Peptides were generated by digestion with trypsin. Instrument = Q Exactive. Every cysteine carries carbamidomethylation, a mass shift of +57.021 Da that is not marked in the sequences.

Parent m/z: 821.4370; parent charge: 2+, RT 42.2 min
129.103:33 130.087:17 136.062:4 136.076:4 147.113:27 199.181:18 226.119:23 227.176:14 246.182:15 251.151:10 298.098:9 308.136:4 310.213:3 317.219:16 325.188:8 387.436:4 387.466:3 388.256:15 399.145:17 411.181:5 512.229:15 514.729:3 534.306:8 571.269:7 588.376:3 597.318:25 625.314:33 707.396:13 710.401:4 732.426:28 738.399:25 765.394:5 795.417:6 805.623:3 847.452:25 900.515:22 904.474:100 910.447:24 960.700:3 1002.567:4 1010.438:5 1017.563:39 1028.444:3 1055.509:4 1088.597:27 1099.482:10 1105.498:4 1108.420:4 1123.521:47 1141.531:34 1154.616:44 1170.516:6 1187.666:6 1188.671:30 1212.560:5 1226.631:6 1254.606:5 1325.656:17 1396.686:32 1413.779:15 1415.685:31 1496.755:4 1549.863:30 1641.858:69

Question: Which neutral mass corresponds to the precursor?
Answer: A neutral mass of 1640.859 Da follows from (m/z − 1.00728) × 2.

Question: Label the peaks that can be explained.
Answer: 129.103 y1-18, 130.087 y1-17, 147.113 y1, 199.181 a2, 227.176 b2, 246.182 y2, 251.151 HL internal, 298.098 CH internal, 310.213 b3-18, 317.219 y3, 388.256 y4, 399.145 TCH internal, 411.181 CHL internal, 512.229 ITCH internal, 571.269 b11^2+, 588.376 y6, 597.318 a5, 625.314 b5, 710.401 a6, 732.426 y8, 738.399 b6, 795.417 b7, 847.452 y9, 904.474 y10, 910.447 b8, 1017.563 y11, 1123.521 b11-18, 1141.531 b11, 1154.616 y12, 1254.606 b12, 1325.656 b13, 1396.686 b14, 1415.685 y14, 1641.858 precursor

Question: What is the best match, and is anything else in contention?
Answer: IITCHLGN(deam)GSSLAAVK
Conf.: firm
Alternatives: none

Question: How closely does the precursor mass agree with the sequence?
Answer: Error +2.3 ppm vs. calculated m/z 821.4351.